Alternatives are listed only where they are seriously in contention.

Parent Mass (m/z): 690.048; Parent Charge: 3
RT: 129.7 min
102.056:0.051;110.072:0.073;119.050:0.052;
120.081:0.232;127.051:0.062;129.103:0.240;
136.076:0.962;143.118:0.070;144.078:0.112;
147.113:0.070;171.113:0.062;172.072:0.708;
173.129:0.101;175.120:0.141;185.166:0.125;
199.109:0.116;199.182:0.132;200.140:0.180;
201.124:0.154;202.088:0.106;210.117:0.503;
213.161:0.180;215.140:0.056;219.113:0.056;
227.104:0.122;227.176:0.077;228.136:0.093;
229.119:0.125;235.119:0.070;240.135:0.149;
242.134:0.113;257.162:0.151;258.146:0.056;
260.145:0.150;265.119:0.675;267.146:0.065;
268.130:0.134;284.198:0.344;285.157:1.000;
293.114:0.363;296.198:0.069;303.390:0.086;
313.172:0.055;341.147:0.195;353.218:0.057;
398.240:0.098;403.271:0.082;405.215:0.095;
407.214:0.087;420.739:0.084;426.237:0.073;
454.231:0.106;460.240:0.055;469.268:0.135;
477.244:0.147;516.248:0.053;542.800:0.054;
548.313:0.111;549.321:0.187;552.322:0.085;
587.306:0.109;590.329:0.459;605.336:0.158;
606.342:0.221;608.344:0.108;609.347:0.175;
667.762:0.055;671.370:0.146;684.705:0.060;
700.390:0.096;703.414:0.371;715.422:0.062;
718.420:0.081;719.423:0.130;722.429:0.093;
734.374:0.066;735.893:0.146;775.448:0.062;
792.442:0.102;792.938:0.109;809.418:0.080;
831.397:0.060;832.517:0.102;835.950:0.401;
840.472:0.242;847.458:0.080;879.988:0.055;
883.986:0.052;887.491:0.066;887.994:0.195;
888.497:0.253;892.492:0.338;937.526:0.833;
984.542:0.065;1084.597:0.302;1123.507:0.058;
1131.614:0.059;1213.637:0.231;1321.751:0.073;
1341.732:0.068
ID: NGLLSLEKEFPHILNSTR (0.99)
Formula: C92H150N26O28; Calculated mass: 2067.1113 Da; Intensity explained: 52%; Backbone bonds with an ion: 14 of 17; Protein: (S)-3-amino-2-methylpropionate transaminase (Gabat, Q8MYV0); Protein positions: 404-421; Organism: Drosophila melanogaster; Neutral mass: 2067.122 Da; Residues the ladder does not order: N1-G2, N15-T17
Identified fragments:
175.120 y1
477.244 y4
590.329 y5
703.414 y6
840.472 y7
420.739 y7(2+)
937.526 y8
469.268 y8(2+)
1084.597 y9
542.800 y9(2+)
1213.637 y10
1341.732 y11
671.370 y11(2+)
735.893 y12(2+)
792.442 y13(2+)
835.950 y14(2+)
892.492 y15(2+)
172.072 b2
285.157 b3
398.240 b4
984.542 b9
1131.614 b10
883.986 y15-17(2+)
267.146 b3-18
268.130 b3-17
144.078 a2
257.162 a3
143.118 internal GL-28
171.113 internal GL
173.129 internal LS-28
199.182 internal LL-28
200.140 internal LN-28
201.124 internal LS
227.176 internal LL
228.136 internal LN
235.119 internal PH
240.135 internal EK-18
258.146 internal EK
284.198 internal GLL
405.215 internal KEF
102.056 imm E
110.072 imm H
120.081 imm F
792.938 y13(2+) iso1

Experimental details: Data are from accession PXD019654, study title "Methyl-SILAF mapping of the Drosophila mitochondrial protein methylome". Material from Drosophila melanogaster was analysed. Proteolysis was carried out with trypsin. Fragmentation by HCD.